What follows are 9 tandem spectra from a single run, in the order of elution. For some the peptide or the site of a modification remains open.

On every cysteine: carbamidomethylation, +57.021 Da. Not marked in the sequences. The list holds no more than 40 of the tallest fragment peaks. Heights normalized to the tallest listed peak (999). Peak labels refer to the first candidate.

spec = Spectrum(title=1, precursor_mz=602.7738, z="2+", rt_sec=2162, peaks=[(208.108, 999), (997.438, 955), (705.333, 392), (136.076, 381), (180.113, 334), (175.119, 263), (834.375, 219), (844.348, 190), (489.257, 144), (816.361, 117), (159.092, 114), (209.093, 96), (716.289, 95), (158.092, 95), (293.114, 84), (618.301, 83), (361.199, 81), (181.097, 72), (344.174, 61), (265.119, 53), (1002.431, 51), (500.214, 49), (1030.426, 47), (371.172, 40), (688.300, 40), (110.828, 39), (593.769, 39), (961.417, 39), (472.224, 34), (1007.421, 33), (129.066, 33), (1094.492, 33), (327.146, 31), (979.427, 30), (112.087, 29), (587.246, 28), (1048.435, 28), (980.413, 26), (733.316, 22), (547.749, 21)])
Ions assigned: no ion series assigned
Best hit: no peptide assigned

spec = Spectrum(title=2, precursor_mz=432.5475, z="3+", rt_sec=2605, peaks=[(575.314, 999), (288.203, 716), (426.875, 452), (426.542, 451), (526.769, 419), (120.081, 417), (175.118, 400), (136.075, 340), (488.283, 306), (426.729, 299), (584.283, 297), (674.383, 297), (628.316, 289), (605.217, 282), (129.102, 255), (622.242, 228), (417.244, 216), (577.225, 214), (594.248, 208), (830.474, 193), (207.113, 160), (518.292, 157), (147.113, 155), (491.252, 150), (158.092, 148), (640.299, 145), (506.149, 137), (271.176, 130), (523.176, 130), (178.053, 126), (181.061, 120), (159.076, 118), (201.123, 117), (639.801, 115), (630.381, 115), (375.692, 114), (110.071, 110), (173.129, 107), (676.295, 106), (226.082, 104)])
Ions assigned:
  175.118 y1 +R
  288.203 y2 +L
  417.244 y3 +E
  488.283 y4 +A
  575.314 y5 +S
  674.383 y6 +V
  830.474 y8 +GV
  491.252 y9²⁺ +E[Cation:Na]
  526.769 y10²⁺ +A
  584.283 y11²⁺ +D
  523.176 b5
  622.242 b6 +V
  158.092 y1-NH3
  271.176 y2-NH3
  226.082 b2-H2O
  506.149 b5-NH3
  605.217 b6-NH3
  594.248 a6
  426.542 prec-H2O³⁺
  159.076 int(SA)
  426.875 prec-H2O³⁺+i
Best hit: QDAEGVVSAELR plus a sodium ion in place of a proton (+21.982 Da), site not determined
Confidence in the match: fairly confident

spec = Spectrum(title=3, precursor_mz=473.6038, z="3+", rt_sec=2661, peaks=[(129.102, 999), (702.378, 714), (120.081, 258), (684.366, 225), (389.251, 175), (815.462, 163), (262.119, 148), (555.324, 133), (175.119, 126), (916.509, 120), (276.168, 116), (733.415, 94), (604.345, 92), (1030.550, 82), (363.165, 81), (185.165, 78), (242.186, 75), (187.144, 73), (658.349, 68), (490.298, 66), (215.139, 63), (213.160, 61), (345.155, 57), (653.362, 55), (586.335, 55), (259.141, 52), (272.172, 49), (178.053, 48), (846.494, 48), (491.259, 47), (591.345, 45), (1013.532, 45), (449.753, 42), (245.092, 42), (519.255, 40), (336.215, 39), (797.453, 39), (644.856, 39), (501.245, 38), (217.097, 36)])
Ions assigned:
  175.119 y1 +R
  276.168 y2 +T
  490.298 y4 +TL
  591.345 y5 +T
  702.378 y6 +E[Dehydrated]
  815.462 y7 +L
  916.509 y8 +T
  653.362 y11²⁺ +KFN
  242.186 b2 +IK
  389.251 b3 +F
  604.345 b5 +NT
  1030.550 b9
  259.141 y2-NH3
  684.366 y6-H2O
  797.453 y7-H2O
  449.753 y8-H2O²⁺
  586.335 b5-H2O
  1013.532 b9-NH3
  187.144 int(TL-CO)
  215.139 int(TL)
  262.119 int(FN)
  345.155 int(FNT-H2O)
  363.165 int(FNT)
  491.259 int(KFNT)
  120.081 imm F
Best hit: IKFNTLE[Dehydrated]TTLTR
Confidence in the match: leaning
Close rivals: IKFNTLET[Dehydrated]TLTR, doubtful
The fragments leave the site open.

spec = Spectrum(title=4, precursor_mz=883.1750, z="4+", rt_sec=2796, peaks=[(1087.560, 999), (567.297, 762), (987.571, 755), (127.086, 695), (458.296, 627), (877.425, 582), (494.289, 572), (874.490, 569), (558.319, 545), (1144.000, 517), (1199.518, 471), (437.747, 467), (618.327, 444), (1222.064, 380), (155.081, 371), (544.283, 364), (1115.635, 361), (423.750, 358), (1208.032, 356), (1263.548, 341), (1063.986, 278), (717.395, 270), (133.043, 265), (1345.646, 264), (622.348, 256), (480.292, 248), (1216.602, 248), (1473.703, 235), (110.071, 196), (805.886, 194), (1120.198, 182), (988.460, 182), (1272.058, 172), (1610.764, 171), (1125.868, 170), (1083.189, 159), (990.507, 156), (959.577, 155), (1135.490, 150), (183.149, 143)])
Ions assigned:
  458.296 y4
  618.327 y5 +C
  717.395 y6 +V
  877.425 y7 +C
  990.507 y8 +L
  1087.560 y9 +P
  544.283 y9²⁺
  1216.602 y10 +E
  1345.646 y11 +E
  1473.703 y12 +Q
  1610.764 y13 +H
  805.886 y13²⁺
  1063.986 y17²⁺
  1144.000 y18²⁺ +C
  1208.032 y19²⁺ +Q
  1272.058 y20²⁺ +Q
  988.460 y24³⁺
  1083.189 y26³⁺ +QR
  1125.868 y27³⁺ +Q
  155.081 b2 +GP
  567.297 b5 +QQR
  874.490 b8 +PPL
  437.747 b8²⁺
  987.571 b9 +L
  494.289 b9²⁺
  1115.635 b10 +Q
  558.319 b10²⁺
  622.348 b11²⁺ +Q
  1222.064 b20²⁺
  1135.490 y18-NH3²⁺
  1199.518 y19-NH3²⁺
  1263.548 y20-NH3²⁺
  127.086 a2
  959.577 a9
  110.071 imm H
  133.043 imm C(cam)
Best hit: GPQQRPPLLQQCCNELHQEEPLCVCPTLK
Confidence in the match: confident

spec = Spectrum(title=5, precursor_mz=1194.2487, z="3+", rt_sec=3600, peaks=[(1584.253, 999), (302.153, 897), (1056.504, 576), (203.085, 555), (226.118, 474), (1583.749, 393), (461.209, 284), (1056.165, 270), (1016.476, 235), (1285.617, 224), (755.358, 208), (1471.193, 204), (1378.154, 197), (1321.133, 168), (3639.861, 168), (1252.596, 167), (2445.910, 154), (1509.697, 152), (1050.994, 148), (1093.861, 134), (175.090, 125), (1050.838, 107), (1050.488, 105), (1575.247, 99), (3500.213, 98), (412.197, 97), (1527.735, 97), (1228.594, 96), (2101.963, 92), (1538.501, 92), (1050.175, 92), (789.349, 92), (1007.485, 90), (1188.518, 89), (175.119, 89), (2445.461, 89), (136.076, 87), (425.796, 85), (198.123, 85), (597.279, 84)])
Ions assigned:
  175.119 y1 +R
  461.209 y4 +NGD
  789.349 y7 +VND
  1016.476 y9 +QV
  1252.596 y11 +HV
  1509.697 y14 +GEA
  755.358 y14²⁺
  1050.994 y19²⁺
  1228.594 y23²⁺
  1285.617 y24²⁺ +N
  1321.133 y25²⁺ +A
  1378.154 y26²⁺ +N
  1471.193 y27²⁺ +W
  1583.749 y29²⁺ +PQ
  1093.861 y30³⁺ +L
  203.085 b2 +AM
  302.153 b3 +V
  1575.247 y29-NH3²⁺
  175.090 a2
  198.123 int(PQ-CO)
  226.118 int(PQ)
  412.197 int(PQW)
  597.279 int(PQWNA)
  136.076 imm Y
  1584.253 y29²⁺+i
Best hit: AMVLPQWNANANAVLYVTDGEAHVQVVNDNGDR
Confidence in the match: fairly confident

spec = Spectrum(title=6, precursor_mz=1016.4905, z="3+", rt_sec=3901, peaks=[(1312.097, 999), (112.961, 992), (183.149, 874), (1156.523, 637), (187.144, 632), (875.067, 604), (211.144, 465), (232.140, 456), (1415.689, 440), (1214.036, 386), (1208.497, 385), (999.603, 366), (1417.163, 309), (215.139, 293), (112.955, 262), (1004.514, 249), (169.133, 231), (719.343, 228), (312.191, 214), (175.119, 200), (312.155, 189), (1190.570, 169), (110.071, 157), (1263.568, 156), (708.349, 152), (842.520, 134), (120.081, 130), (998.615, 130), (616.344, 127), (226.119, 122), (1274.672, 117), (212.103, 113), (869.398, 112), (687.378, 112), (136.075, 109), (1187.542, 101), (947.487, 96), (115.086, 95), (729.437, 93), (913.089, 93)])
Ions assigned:
  175.119 y1 +R
  232.140 y2 +G
  616.344 y6
  687.378 y7 +A
  947.487 y9 +PY
  1004.514 y10 +G
  1190.570 y12 +GE
  1415.689 y14 +PQ
  708.349 y14²⁺
  1156.523 y22²⁺
  1214.036 y23²⁺ +D
  1263.568 y24²⁺ +V
  1312.097 y25²⁺ +P
  1417.163 y27²⁺ +PI
  215.139 b2 +TI
  312.191 b3 +P
  187.144 a2
  183.149 int(IP-CO)
  211.144 int(IP)
  226.119 int(PQ)
  312.155 int(PVD)
  120.081 imm F
  136.075 imm Y
Best hit: TIPIPVDGPESIEFDPQGEGPYAAVVDGR plus a sodium ion in place of a proton (+21.982 Da), site not determined
Confidence in the match: fairly confident

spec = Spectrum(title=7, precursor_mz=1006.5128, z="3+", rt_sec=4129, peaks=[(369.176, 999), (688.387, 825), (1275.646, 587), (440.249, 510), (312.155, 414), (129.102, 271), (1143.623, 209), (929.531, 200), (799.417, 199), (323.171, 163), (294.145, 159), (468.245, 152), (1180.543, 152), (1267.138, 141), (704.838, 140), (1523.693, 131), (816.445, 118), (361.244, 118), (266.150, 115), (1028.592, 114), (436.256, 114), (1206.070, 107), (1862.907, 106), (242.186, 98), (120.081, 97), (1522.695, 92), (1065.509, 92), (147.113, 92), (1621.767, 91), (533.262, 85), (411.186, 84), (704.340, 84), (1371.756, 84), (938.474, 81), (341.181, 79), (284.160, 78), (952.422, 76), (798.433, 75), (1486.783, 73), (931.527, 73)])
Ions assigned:
  147.113 y1 +K
  361.244 y3 +TI
  688.387 y6 +PTE
  816.445 y7 +Q
  929.531 y8 +L
  1028.592 y9 +V
  1143.623 y10 +D
  1275.646 y23²⁺
  312.155 b3 +Q[Ammonia-loss]SL
  369.176 b4 +G
  468.245 b5 +V
  129.102 y1-H2O
  242.186 y2-H2O
  798.433 y7-H2O
  799.417 y7-NH3
  1267.138 y23-NH3²⁺
  294.145 b3-H2O
  284.160 a3
  341.181 a4
  440.249 a5
  323.171 int(PPQ)
  436.256 int(PPQL)
Best hit: Q[Ammonia-loss]SLGVPPQLGNACNLDNLDVLQPTETIK
Confidence in the match: doubtful
Close rivals: Q[Ammonia-loss]SLGVPPQIGNACNLDNLDVLQPTETIK, doubtful
Leucine and isoleucine cannot be told apart here.

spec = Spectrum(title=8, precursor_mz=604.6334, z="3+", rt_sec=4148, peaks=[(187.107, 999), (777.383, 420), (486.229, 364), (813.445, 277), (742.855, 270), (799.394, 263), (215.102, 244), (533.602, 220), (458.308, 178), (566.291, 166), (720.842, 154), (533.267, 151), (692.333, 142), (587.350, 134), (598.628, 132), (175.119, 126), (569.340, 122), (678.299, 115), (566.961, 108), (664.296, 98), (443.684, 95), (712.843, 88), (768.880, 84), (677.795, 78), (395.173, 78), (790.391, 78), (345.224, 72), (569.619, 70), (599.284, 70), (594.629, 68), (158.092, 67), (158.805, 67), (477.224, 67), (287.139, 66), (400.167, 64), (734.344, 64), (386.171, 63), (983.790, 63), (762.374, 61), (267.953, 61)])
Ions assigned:
  175.119 y1 +R
  345.224 y3 +LG
  458.308 y4 +L
  587.350 y5 +E
  692.333 y12²⁺
  742.855 y13²⁺ +T
  799.394 y14²⁺ +L
  533.267 y14³⁺
  566.291 y15³⁺ +V
  215.102 b2 +DV
  158.092 y1-NH3
  569.340 y5-H2O
  734.344 y13-NH3²⁺
  790.391 y14-H2O²⁺
  187.107 a2
  598.628 prec-H2O³⁺
  533.602 y14³⁺+i
Best hit: DVLTASFNIPEELLGR and a calcium ion in place of two protons (+37.947 Da), position not fixed by the fragments
Confidence in the match: tentative

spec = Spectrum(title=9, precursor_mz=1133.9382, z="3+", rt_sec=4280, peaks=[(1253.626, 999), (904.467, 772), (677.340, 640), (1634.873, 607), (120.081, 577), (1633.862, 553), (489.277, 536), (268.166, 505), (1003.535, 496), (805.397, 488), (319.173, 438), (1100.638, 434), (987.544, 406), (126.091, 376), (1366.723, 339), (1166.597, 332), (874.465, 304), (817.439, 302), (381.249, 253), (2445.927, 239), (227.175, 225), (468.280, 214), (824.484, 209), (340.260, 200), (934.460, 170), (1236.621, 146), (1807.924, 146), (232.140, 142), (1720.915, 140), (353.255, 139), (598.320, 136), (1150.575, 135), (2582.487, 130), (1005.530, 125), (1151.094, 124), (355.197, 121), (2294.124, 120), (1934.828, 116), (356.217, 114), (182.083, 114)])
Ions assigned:
  232.140 y2 +GR
  319.173 y3 +S
  489.277 y5 +GI
  677.340 y7 +GM
  805.397 y8 +Q
  904.467 y9 +V
  1003.535 y10 +V
  1166.597 y11 +Y
  1253.626 y12 +S
  1366.723 y13 +I
  1633.862 y15 +PK[Acetyl]
  817.439 y15²⁺
  1720.915 y16 +S
  1807.924 y17 +S
  1150.575 y21²⁺
  227.175 b2 +LI
  340.260 b3 +I
  824.484 b8
  987.544 b9 +Y
  1100.638 b10 +L
  1236.621 y12-NH3
  1634.873 y30-H2O²⁺
  268.166 int(PK[Acetyl])
  355.197 int(SPK[Acetyl])
  356.217 int(IIE)
  381.249 int(PK[Acetyl]I)
  468.280 int(SPK[Acetyl]I)
  120.081 imm F
  126.091 imm K(ac)-NH3
Best hit: LIIEQGGLYLPTFFSSPK[Acetyl]ISYVVQGMGISGR
Confidence in the match: fairly confident

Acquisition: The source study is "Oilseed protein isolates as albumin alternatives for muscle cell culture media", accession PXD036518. Conditions of this sample: organism: Brassica napus; material: rapeseed protein isolate; extract: alkaline extraction, acid precipitation, soluble at pH 7.2, ultrafiltration 3 kDa. enzyme=trypsin. The instrument was Orbitrap Exploris 480, and the fragmentation method was HCD.